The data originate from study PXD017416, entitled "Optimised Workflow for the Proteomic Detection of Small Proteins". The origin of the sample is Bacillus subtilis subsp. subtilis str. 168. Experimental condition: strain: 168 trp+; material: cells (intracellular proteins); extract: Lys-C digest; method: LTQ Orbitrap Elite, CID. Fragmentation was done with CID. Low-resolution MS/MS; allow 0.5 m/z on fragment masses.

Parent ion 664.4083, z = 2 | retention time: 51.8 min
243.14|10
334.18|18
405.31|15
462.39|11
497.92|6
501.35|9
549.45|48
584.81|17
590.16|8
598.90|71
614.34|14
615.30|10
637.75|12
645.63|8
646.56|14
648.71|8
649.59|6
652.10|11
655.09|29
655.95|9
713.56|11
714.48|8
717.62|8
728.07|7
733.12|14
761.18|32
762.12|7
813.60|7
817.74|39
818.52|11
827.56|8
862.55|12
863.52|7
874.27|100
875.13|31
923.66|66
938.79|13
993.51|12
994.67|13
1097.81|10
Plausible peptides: {"GYLAPLVLNRVL": "99%"}
Formula: C63H106N16O15; Precursor error: -0.2 ppm; Share of listed intensity explained: 40%; Bond coverage: 7 of 11; Taxon: Bacillus subtilis; Residues whose order the peaks leave open: G1-L3, P5-L6, N9-R10
Assigned peaks: b(3) at 334.18, b(4) at 405.31, y(8)^2+ at 462.39, y(9)^2+ at 497.92, y(4) at 501.35, b(10)^2+ at 549.45, b(11)^2+ at 598.90, y(5) at 614.34, y(6) at 713.56, b(8) at 827.56, y(8) at 923.66, y(9) at 994.67, b(10) at 1097.81